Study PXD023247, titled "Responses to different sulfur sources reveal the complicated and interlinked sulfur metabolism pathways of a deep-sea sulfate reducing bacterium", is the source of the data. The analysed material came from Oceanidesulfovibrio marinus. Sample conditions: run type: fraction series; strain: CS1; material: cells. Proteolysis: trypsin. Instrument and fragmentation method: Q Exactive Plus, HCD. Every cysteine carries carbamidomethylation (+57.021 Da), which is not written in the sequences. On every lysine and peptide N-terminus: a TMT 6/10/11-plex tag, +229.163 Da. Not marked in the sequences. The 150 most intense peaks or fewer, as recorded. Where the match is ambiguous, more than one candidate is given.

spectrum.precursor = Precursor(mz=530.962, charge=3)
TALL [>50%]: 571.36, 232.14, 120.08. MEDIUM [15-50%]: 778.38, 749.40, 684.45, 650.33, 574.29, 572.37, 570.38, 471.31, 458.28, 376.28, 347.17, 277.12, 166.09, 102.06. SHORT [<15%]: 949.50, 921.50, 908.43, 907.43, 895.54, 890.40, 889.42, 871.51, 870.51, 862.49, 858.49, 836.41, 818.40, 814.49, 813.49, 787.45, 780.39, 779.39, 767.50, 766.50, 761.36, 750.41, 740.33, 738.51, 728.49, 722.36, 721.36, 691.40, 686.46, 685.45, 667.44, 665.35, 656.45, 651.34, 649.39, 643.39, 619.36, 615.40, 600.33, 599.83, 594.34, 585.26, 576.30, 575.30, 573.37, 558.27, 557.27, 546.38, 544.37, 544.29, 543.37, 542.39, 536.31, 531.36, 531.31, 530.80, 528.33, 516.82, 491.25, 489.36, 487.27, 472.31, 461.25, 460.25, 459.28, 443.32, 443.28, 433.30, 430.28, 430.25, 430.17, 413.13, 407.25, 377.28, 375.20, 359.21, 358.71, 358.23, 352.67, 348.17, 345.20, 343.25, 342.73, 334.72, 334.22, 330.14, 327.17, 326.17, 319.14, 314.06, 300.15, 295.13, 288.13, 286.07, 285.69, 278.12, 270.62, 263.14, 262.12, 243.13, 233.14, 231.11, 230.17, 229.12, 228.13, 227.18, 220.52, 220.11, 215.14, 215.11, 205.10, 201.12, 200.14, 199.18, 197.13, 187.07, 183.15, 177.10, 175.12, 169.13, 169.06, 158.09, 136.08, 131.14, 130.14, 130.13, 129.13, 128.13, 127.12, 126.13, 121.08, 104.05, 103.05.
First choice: DLLLEGFNLDGR
Confidence in the match: 99%
Modifications: only the fixed ones | Theoretical neutral mass: 1589.8616 Da | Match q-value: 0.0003 | Stretches of unproven order: none
Fragment ions: 175.12 -> y1, 232.14 -> y2, 347.17 -> y3, 460.25 -> y4, 574.29 -> y5, 721.36 -> y6, 778.38 -> y7, 907.43 -> y8, 345.20 -> b1, 458.28 -> b2, 571.36 -> b3, 684.45 -> b4, 813.49 -> b5, 870.51 -> b6, 158.09 -> y1-NH3, 215.11 -> y2-NH3, 330.14 -> y3-NH3, 557.27 -> y5-NH3, 352.67 -> y6-NH3^2, 761.36 -> y7-NH3, 889.42 -> y8-H2O, 890.40 -> y8-NH3, 430.28 -> a2, 543.37 -> a3, 656.45 -> a4, 169.06 -> EG-H2O internal, 177.10 -> GF-CO internal, 187.07 -> EG internal, 199.18 -> LL-CO internal, 200.14 -> NL-CO internal, 201.12 -> LD-CO internal, 205.10 -> GF internal, 215.14 -> LE-CO internal, 227.18 -> LL internal, 228.13 -> NL internal, 229.12 -> LD internal, 243.13 -> LE internal, 262.12 -> FN internal, 300.15 -> LEG internal, 319.14 -> GFN internal, 375.20 -> FNL internal, 102.06 -> immonium E, 120.08 -> immonium F, 230.17 -> whole tag, 126.13 -> tag reporter, 127.12 -> tag reporter, 128.13 -> tag reporter, 129.13 -> tag reporter, 130.13 -> tag reporter, 130.14 -> tag reporter, 131.14 -> tag reporter, 121.08 -> immonium F iso1, 233.14 -> y2 iso1, 348.17 -> y3 iso1, 459.28 -> b2 iso1, 461.25 -> y4 iso1, 544.37 -> a3 iso1, 558.27 -> y5-NH3 iso1, 572.37 -> b3 iso1, 573.37 -> b3 iso2, 575.30 -> y5 iso1, 576.30 -> y5 iso2, 685.45 -> b4 iso1, 686.46 -> b4 iso2, 722.36 -> y6 iso1, 779.39 -> y7 iso1, 780.39 -> y7 iso2, 814.49 -> b5 iso1, 871.51 -> b6 iso1, 908.43 -> y8 iso1